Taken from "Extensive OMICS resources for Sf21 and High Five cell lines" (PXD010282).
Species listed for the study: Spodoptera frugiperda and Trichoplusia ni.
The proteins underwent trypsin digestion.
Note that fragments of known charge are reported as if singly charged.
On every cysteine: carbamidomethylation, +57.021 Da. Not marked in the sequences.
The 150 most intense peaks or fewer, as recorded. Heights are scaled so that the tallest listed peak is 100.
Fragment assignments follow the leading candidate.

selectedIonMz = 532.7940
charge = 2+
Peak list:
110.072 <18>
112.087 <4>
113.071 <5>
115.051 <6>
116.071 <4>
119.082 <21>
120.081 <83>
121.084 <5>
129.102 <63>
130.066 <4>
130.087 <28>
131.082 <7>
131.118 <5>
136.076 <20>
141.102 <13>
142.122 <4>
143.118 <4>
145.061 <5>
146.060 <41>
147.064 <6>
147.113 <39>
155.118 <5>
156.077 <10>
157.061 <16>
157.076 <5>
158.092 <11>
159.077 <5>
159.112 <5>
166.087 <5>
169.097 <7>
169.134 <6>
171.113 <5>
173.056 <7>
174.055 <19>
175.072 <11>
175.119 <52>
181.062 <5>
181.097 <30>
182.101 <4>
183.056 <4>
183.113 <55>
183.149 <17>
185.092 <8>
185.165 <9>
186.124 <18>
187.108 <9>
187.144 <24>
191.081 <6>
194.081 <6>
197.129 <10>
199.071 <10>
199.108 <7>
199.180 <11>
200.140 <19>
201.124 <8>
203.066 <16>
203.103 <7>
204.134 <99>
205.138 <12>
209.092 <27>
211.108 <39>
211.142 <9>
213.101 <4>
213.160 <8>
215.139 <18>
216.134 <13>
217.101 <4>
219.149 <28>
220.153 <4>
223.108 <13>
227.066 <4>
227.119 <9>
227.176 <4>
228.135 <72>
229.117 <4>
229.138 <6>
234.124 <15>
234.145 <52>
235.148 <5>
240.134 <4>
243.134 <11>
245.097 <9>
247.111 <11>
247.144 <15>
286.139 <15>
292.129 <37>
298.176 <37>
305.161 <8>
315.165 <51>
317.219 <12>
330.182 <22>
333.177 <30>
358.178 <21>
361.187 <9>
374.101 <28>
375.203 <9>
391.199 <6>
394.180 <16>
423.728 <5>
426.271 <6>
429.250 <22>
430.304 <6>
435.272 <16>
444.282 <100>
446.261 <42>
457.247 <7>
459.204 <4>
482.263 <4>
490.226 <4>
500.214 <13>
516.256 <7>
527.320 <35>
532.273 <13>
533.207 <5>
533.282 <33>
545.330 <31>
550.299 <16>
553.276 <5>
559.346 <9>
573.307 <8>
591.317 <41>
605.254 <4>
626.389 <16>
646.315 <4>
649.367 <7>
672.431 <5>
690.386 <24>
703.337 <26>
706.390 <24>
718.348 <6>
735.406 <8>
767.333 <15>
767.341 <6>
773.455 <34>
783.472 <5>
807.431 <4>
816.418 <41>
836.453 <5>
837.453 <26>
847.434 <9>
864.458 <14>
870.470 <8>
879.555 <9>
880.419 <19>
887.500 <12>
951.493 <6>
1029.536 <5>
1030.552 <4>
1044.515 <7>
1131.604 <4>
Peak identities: 147.113 is y1 | 234.145 is y2 | 444.282 is y4 | 591.317 is y5 | 690.386 is y6 | 837.453 is y7 | 951.493 is y8 | 228.135 is b2 | 375.203 is b3 | 129.102 is y1-H2O | 130.087 is y1-NH3 | 216.134 is y2-H2O | 426.271 is y4-H2O | 527.320 is y5-CH4SO | 573.307 is y5-H2O | 626.389 is y6-CH4SO | 773.455 is y7-CH4SO | 887.500 is y8-CH4SO | 211.108 is b2-NH3 | 358.178 is b3-NH3 | 457.247 is b4-NH3 | 200.140 is a2 | 298.176 is int. PIS | 361.187 is int. NFV | 394.180 is int. FVM[+15.9949] | 120.081 is imm(F) | 121.084 is imm(F) isotope | 229.138 is b2 isotope | 235.148 is y2 isotope
Call: LNFVM[+15.9949]PISK
Confidence: very high
Could also be: none
PTMs: oxidation on M5; Elemental formula: C49H81N11O13S; Calculated monoisotopic mass: 1063.5736 Da; Measured neutral mass: 1063.573 Da